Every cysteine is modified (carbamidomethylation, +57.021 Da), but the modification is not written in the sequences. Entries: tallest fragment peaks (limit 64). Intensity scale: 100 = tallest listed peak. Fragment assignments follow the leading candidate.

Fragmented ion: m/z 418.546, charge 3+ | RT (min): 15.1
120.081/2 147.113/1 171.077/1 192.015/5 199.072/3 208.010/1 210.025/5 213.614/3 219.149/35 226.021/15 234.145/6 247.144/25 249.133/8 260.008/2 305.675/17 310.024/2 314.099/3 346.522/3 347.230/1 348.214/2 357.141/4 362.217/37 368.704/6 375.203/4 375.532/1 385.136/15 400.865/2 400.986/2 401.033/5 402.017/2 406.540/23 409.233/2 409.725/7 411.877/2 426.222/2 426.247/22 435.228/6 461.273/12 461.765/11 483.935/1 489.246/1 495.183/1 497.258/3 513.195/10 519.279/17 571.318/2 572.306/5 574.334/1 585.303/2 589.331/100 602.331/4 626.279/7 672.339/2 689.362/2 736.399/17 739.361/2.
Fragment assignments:
b2-H2O	199.072
y4^2+	213.614
y5^2+	249.133
y6^2+	305.675
b3-H2O	314.099
y10^3+	346.522
y7^2+	362.217
y11^3+	375.532
b4-H2O	385.136
y4	426.222
y8^2+	426.247
y9^2+	461.765
y5	497.258
b5-H2O	513.195
y10^2+	519.279
b6-H2O	626.279
b7-H2O	739.361
Best candidate: ESDAQILAGGHR
Match probability: 99%
PTMs: none; Calculated monoisotopic mass: 1252.6160 Da; Matched intensity: 34%; Protein match: Putative aldehyde dehydrogenase AldA (aldA, Q99X54); Location: 350-361; Observed mass: 1252.616 Da

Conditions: Sample: Staphylococcus aureus. Conditions of this sample: strain: USA300 JE2; material: cells; medium: tryptic soy agar with 100 mM MgCl2; time: 24 h growth; extract: streptavidin enrichment of probe-labelled proteins. Proteins were digested with trypsin. Setup: LTQ Orbitrap, CID.